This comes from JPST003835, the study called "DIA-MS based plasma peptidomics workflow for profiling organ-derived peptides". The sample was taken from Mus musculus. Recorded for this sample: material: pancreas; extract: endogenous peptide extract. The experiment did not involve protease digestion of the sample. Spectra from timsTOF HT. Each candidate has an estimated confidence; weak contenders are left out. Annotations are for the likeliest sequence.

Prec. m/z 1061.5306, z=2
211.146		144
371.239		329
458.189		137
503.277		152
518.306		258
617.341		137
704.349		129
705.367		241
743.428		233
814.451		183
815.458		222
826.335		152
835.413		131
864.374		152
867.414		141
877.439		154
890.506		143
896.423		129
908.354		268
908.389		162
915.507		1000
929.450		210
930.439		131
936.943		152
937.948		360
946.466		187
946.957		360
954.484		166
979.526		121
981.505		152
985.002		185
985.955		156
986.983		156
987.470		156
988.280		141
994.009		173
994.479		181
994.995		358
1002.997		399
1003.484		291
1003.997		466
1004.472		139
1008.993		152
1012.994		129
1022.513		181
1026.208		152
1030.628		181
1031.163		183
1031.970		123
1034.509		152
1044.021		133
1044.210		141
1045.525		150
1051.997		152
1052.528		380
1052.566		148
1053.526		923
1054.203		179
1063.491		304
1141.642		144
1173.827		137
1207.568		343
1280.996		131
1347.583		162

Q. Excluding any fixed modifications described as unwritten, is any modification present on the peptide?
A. No reportable modification.

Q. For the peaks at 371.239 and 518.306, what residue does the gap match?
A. gap=147.067; residue=phenylalanine (F); residue mass=147.068

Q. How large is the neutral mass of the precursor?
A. 2121.047 Da = 2 × (m/z − 1.00728).

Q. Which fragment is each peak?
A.
371.239	b3
503.277	y5
518.306	b4
704.349	y7
743.428	b6
814.451	b7
867.414	b15++
915.507	b8
937.948	b17-NH3++
946.466	b17++
954.484	y17++
994.479	b18-NH3++
1002.997	b18++
1052.528	precursor-H2O++
1207.568	y11

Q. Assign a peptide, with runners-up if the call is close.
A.
1. TLRFPQATPQYDSNNGTLV, probability 99%